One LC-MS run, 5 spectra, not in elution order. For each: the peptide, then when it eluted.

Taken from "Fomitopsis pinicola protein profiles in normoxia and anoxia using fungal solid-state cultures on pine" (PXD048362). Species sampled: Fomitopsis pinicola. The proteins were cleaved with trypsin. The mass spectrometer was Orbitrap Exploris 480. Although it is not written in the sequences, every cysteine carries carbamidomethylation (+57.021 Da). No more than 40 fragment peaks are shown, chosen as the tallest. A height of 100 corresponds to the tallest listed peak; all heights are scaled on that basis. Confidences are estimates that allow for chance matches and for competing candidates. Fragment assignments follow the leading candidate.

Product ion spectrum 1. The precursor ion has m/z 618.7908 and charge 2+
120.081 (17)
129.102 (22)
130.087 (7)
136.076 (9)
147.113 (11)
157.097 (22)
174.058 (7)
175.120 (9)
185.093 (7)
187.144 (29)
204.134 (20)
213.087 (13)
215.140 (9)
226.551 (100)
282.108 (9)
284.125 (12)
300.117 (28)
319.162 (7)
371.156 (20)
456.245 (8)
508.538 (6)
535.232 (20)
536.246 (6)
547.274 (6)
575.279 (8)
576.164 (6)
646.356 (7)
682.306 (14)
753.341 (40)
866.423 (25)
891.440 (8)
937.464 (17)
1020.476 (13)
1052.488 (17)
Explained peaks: 147.113 -> y1 | 204.134 -> y2 | 319.162 -> y3 | 535.232 -> y5 | 682.306 -> y6 | 753.341 -> y7 | 866.423 -> y8 | 937.464 -> y9 | 1052.488 -> y10 | 575.279 -> y11^2+ | 185.093 -> b2 | 300.117 -> b3 | 371.156 -> b4 | 129.102 -> y1-18 | 130.087 -> y1-17 | 282.108 -> b3-18 | 157.097 -> a2 | 213.087 -> int PD | 284.125 -> int PDA | 120.081 -> immonium F
Possible sequences:
1. SPDALAFSEDGK	confident
Eluted at 43.4 min

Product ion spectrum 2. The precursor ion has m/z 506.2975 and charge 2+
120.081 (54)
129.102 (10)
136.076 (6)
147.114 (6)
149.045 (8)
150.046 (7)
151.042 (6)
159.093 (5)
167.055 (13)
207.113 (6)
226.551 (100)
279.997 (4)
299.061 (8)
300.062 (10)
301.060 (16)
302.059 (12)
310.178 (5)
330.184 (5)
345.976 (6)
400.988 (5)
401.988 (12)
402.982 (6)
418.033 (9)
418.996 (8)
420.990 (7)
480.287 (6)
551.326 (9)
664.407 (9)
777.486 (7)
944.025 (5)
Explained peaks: 147.114 -> y1 | 310.178 -> y2 | 480.287 -> y4 | 551.326 -> y5 | 664.407 -> y6 | 777.486 -> y7 | 129.102 -> y1-18 | 330.184 -> b3-18 | 207.113 -> a2 | 120.081 -> immonium F | 136.076 -> immonium Y
Possible sequences:
1. FSLLAGLYK	confident
Eluted at 78.5 min

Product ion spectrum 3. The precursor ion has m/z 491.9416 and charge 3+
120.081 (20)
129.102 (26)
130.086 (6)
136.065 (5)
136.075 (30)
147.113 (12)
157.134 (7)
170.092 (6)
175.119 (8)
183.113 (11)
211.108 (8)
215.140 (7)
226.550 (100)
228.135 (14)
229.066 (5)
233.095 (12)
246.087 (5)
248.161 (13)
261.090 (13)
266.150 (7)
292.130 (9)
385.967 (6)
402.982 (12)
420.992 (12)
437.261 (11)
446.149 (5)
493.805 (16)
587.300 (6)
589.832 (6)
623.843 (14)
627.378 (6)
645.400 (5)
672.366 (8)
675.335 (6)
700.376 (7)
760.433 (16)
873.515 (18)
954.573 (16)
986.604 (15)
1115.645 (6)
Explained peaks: 147.113 -> y1 | 248.161 -> y2 | 645.400 -> y5 | 760.433 -> y6 | 873.515 -> y7 | 437.261 -> y7^2+ | 986.604 -> y8 | 493.805 -> y8^2+ | 1115.645 -> y9 | 623.843 -> y10^2+ | 228.135 -> b2 | 129.102 -> y1-18 | 130.086 -> y1-17 | 211.108 -> b2-17
Possible sequences:
1. LNMEIIDRLQTK	confident
Eluted at 58.7 min

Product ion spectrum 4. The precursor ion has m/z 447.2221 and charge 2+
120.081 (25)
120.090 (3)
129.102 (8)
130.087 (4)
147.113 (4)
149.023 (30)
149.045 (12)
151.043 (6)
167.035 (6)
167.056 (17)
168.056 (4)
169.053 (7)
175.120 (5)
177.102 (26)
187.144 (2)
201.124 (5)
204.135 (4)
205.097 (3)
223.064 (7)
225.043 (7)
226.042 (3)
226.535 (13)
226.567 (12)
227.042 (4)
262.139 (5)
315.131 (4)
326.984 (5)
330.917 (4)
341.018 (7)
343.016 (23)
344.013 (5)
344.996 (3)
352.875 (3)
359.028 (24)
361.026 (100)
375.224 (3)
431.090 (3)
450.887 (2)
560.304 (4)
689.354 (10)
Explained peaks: 147.113 -> y1 | 262.139 -> y2 | 375.224 -> y3 | 560.304 -> y5 | 689.354 -> y6 | 205.097 -> b2 | 129.102 -> y1-18 | 130.087 -> y1-17 | 177.102 -> a2 | 315.131 -> int ENA | 120.081 -> immonium F
Possible sequences:
1. GFENALDK	confident
Eluted at 30.1 min

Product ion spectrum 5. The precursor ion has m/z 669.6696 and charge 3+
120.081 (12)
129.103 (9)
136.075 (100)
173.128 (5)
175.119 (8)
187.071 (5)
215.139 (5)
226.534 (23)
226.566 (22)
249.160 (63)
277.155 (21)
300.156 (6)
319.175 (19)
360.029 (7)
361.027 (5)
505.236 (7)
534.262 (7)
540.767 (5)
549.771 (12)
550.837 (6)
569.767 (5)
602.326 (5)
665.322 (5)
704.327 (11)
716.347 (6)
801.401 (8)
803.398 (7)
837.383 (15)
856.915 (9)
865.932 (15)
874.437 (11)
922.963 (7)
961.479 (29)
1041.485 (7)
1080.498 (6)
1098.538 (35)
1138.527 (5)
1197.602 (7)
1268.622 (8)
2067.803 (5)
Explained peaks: 175.119 -> y1 | 319.175 -> y3 | 505.236 -> y5 | 704.327 -> y7 | 803.398 -> y8 | 874.437 -> y9 | 961.479 -> y10 | 1098.538 -> y11 | 549.771 -> y11^2+ | 1197.602 -> y12 | 1268.622 -> y13 | 716.347 -> y14^2+ | 801.401 -> y16^2+ | 865.932 -> y17^2+ | 277.155 -> b2 | 1080.498 -> y11-18 | 540.767 -> y11-18^2+ | 856.915 -> y17-18^2+ | 249.160 -> a2 | 187.071 -> int EG | 300.156 -> int LEG | 136.075 -> immonium Y
Possible sequences:
1. YLEGLYAVHSAVAQADGSR	confident
Eluted at 62.9 min